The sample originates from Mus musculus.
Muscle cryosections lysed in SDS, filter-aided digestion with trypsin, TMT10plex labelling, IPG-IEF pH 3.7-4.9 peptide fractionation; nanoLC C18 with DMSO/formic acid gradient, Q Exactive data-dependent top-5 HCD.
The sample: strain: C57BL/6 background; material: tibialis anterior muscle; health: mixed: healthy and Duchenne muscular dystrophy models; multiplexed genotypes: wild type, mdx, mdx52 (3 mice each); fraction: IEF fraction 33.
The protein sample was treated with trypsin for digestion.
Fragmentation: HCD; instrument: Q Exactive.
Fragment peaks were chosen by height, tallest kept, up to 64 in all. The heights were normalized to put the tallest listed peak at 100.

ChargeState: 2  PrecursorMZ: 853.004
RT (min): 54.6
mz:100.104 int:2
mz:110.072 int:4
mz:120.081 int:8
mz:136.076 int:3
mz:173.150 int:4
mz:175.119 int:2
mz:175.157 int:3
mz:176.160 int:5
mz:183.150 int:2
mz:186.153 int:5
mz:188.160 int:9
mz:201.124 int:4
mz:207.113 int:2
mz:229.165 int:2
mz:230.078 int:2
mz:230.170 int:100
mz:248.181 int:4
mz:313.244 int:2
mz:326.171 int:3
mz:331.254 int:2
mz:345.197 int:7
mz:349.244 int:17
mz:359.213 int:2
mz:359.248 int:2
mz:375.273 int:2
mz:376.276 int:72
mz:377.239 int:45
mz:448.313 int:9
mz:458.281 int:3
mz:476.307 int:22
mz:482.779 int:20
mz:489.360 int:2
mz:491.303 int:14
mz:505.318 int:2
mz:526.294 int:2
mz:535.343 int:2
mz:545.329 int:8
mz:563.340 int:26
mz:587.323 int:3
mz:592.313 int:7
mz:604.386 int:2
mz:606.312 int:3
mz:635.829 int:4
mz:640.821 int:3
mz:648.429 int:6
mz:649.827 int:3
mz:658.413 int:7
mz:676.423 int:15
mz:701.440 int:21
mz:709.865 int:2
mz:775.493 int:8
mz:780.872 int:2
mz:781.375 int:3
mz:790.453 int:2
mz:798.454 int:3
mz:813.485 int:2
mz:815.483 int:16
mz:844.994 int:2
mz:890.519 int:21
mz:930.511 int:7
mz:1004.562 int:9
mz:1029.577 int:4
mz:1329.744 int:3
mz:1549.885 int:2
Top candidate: (tmt)-FVSLVDNPIDK(tmt)
Confidence in the match: almost certain
Molecular formula: C73[13C]8H131N15[15N]2O22
Calculated mass: 1703.9864 Da
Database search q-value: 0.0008
Source protein: Leucine-rich repeat-containing protein 2 (Lrrc2, Q8VDB8)
Residues: 311-321
Taxon: Mus musculus
Residues whose order the peaks leave open: none
Labelled peaks: 376.28 (y1); 491.30 (y2); 604.39 (y3); 701.44 (y4); 815.48 (y5); 930.51 (y6); 1029.58 (y7); 377.24 (b1); 476.31 (b2); 563.34 (b3); 676.42 (b4); 775.49 (b5); 890.52 (b6); 1004.56 (b7); 359.25 (y1-NH3); 798.45 (y5-NH3); 545.33 (b3-H2O); 658.41 (b4-H2O); 349.24 (a1); 448.31 (a2); 535.34 (a3); 648.43 (a4); 201.12 (int SL); 230.08 (int DN); 326.17 (int PID); 120.08 (Imm-F); 230.17 (intact tag)